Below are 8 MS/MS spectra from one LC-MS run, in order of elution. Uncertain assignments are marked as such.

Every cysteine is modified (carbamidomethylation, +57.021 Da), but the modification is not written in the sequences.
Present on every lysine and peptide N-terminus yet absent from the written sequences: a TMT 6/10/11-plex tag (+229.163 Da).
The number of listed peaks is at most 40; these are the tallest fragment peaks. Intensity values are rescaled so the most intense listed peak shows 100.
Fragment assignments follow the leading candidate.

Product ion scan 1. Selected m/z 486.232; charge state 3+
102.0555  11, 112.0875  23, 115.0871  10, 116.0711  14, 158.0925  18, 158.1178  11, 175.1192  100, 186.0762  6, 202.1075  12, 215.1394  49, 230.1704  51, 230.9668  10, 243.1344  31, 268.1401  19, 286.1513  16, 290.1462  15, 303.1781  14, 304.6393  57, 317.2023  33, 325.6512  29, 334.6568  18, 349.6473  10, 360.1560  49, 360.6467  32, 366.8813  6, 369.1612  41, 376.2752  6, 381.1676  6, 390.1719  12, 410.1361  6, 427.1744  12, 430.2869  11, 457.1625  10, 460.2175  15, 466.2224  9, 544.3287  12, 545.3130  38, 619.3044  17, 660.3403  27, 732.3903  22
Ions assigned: 175.1192 is y1, 303.1781 is y2, 334.6568 is y5 2+, 317.2023 is b1, 430.2869 is b2, 545.3130 is b3, 660.3403 is b4, 158.0925 is y1-NH3, 286.1513 is y2-NH3, 325.6512 is y5-H2O 2+, 390.1719 is y6-H2O 2+, 102.0555 is immonium E, 112.0875 is immonium R-NH3, 230.1704 is whole tag
First choice: SIDDEVVEQR + a calcium ion in place of two protons (+37.947 Da) (site open)
Confidence in the match: probable

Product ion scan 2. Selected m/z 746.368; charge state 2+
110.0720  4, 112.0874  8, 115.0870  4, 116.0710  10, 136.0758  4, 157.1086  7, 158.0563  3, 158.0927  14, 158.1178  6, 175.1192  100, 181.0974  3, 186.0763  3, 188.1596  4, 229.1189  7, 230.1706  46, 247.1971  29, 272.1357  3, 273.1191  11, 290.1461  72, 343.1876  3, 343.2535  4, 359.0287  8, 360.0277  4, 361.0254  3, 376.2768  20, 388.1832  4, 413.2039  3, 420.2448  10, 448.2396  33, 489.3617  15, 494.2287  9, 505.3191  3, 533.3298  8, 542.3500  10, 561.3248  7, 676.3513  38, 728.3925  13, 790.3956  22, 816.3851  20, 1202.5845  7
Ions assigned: 175.1192 is y1, 290.1461 is y2, 816.3851 is y7, 448.2396 is b1, 561.3248 is b2, 676.3513 is b3, 790.3956 is b4, 1202.5845 is b8, 157.1086 is y1-H2O, 158.0927 is y1-NH3, 272.1357 is y2-H2O, 273.1191 is y2-NH3, 420.2448 is a1, 533.3298 is a2, 229.1189 is ID internal, 413.2039 is PTVD internal, 112.0874 is immonium R-NH3, 230.1706 is whole tag
First choice: W(+31.99)IDNPTVDDR
Confidence in the match: probable

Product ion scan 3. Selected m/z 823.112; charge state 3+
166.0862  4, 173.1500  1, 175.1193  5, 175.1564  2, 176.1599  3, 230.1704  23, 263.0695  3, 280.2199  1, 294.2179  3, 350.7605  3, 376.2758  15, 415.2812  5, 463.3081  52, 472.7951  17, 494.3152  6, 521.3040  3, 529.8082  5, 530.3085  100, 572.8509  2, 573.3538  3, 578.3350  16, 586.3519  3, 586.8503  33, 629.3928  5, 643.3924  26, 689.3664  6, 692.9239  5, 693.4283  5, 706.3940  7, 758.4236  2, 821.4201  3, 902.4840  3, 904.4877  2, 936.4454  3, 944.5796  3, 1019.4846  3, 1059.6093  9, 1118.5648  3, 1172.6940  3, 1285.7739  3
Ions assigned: 376.2758 is y1, 463.3081 is y2, 578.3350 is y3, 706.3940 is y4, 821.4201 is y5, 936.4454 is y6, 294.2179 is b1 2+, 350.7605 is b2 2+, 415.2812 is b3 2+, 944.5796 is b4, 472.7951 is b4 2+, 1059.6093 is b5, 530.3085 is b5 2+, 1172.6940 is b6, 586.8503 is b6 2+, 1285.7739 is b7, 643.3924 is b7 2+, 692.9239 is b8 2+, 689.3664 is y4-NH3, 1019.4846 is y7-CH4SO, 521.3040 is b5-H2O 2+, 263.0695 is M(+15.99)D internal, 230.1704 is whole tag, 693.4283 is b8 2+ iso1
First choice: KLEDDILVM(+15.99)DDQN(+0.98)SK
Confidence in the match: secure

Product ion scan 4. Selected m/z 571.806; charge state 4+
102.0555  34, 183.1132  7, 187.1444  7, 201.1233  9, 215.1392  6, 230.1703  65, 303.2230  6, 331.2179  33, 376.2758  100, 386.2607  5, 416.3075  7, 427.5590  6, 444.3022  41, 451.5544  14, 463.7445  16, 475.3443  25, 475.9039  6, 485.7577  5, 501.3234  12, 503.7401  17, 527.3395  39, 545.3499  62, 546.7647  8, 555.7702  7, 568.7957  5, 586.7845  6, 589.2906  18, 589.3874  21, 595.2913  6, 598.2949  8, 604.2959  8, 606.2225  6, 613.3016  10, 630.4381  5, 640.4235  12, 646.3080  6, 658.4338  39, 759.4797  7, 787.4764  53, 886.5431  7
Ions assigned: 376.2758 is y1, 475.3443 is y2, 589.3874 is y3, 485.7577 is y6 2+, 586.7845 is y8 2+, 331.2179 is b1, 444.3022 is b2, 545.3499 is b3, 658.4338 is b4, 787.4764 is b5, 886.5431 is b6, 527.3395 is b3-H2O, 640.4235 is b4-H2O, 303.2230 is a1, 416.3075 is a2, 630.4381 is a4, 759.4797 is a5, 187.1444 is IT-CO internal, 215.1392 is IT internal, 102.0555 is immonium E, 230.1703 is whole tag
First choice: TITLEVEPSDTIENVK with a calcium ion in place of two protons (+37.947 Da) (unlocalised)
Confidence in the match: probable

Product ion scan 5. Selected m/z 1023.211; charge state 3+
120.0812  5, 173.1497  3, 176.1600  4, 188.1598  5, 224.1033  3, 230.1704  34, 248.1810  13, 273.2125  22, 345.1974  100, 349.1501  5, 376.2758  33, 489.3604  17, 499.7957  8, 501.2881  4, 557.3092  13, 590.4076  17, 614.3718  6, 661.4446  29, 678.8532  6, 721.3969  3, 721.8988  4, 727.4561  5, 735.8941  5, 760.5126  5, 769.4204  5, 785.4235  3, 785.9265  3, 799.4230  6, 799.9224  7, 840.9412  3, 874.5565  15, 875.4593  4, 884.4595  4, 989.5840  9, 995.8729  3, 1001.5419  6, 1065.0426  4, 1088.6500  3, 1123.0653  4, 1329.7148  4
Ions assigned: 376.2758 is y1, 489.3604 is y2, 590.4076 is y3, 661.4446 is y4, 760.5126 is y5, 874.5565 is y6, 989.5840 is y7, 1088.6500 is y8, 345.1974 is b1, 501.2881 is b3, 614.3718 is b4, 727.4561 is b5, 499.7957 is b7 2+, 557.3092 is b8 2+, 678.8532 is b10 2+, 799.4230 is b12 2+, 1001.5419 is precursor-CH4SO 3+, 120.0812 is immonium F, 230.1704 is whole tag, 799.9224 is b12 2+ iso1
First choice: DGVLLRDDENLQM(+15.99)SFVDNVATLK as its M+1 isotope
Confidence in the match: favoured
Also possible: DGVLLRDDEN(+0.98)LQM(+15.99)SFVDNVATLK (outside chance)

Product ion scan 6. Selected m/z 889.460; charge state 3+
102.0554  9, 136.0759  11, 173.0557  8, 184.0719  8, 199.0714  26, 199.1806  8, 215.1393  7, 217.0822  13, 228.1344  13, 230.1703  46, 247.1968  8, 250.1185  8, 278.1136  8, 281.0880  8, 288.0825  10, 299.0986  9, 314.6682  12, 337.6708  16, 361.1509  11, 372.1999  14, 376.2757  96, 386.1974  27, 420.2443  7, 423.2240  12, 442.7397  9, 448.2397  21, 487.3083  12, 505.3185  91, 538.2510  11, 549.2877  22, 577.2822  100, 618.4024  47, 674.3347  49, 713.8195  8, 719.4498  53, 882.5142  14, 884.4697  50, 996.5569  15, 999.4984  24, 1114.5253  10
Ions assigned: 376.2757 is y1, 505.3185 is y2, 618.4024 is y3, 719.4498 is y4, 882.5142 is y5, 996.5569 is y6, 448.2397 is b1, 577.2822 is b2, 674.3347 is b3, 884.4697 is b5, 999.4984 is b6, 1114.5253 is b7, 487.3083 is y2-H2O, 420.2443 is a1, 549.2877 is a2, 173.0557 is DG internal, 199.0714 is SE-H2O internal, 215.1393 is TL internal, 217.0822 is SE internal, 228.1344 is IN internal, 250.1185 is NY-CO internal, 278.1136 is NY internal, 288.0825 is DDG internal, 423.2240 is PPLD internal, 538.2510 is PPLDD internal, 102.0554 is immonium E, 136.0759 is immonium Y, 230.1703 is whole tag
First choice: W(+31.99)EPPLDDGGSEIINYTLEK
Confidence in the match: probable

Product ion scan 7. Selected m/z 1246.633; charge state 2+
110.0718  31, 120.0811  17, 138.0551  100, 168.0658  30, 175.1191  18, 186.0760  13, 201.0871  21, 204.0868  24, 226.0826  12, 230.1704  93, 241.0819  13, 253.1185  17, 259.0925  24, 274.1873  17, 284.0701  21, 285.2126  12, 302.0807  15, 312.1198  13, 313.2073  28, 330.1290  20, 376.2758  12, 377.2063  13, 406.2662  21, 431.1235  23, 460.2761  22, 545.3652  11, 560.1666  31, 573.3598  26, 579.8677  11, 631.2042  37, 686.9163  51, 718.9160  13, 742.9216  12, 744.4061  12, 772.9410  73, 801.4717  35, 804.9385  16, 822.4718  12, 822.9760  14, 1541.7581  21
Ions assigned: 175.1191 is y1, 274.1873 is y2, 1541.7581 is y12, 110.0718 is immonium H, 120.0811 is immonium F, 230.1704 is whole tag
First choice: AEEALAHPFFQEYVVEEVR
Confidence in the match: uncertain
Also possible: VLMYCTGGIRCERGSAYLR as its M+1 isotope (outside chance)

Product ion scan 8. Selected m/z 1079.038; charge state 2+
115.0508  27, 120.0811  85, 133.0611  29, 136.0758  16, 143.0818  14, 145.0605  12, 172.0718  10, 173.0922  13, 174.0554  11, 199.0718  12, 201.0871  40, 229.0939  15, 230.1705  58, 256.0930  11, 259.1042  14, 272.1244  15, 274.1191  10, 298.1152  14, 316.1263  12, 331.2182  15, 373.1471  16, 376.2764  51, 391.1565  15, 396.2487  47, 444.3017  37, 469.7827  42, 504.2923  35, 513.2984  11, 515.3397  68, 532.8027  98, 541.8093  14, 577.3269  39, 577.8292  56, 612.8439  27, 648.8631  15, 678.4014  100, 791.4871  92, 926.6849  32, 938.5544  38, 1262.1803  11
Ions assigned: 133.0611 is y2, 391.1565 is y6, 331.2182 is b1, 444.3017 is b2, 515.3397 is b3, 678.4014 is b4, 791.4871 is b5, 938.5544 is b6, 115.0508 is y2-H2O, 172.0718 is y3-H2O, 229.0939 is y4-H2O, 373.1471 is y6-H2O, 143.0818 is AA internal, 145.0605 is SG internal, 173.0922 is AE-CO internal, 201.0871 is AE internal, 259.1042 is SGGG internal, 272.1244 is AAE internal, 120.0811 is immonium F, 136.0758 is immonium Y, 230.1705 is whole tag
First choice: TLAYLFSGAAAAAEAESGGGGG
Confidence in the match: probable

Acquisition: Sampled organism(s): Mus musculus. The sample: strain: C57BL/6 background; material: tibialis anterior muscle; health: mixed: healthy and Duchenne muscular dystrophy models; time: 80 weeks of age; multiplexed genotypes: wild type, mdx, mdx52 (3 mice each); fraction: IEF fraction 08. The peptides come from proteins digested with trypsin. Spectra were recorded on Q Exactive using HCD fragmentation.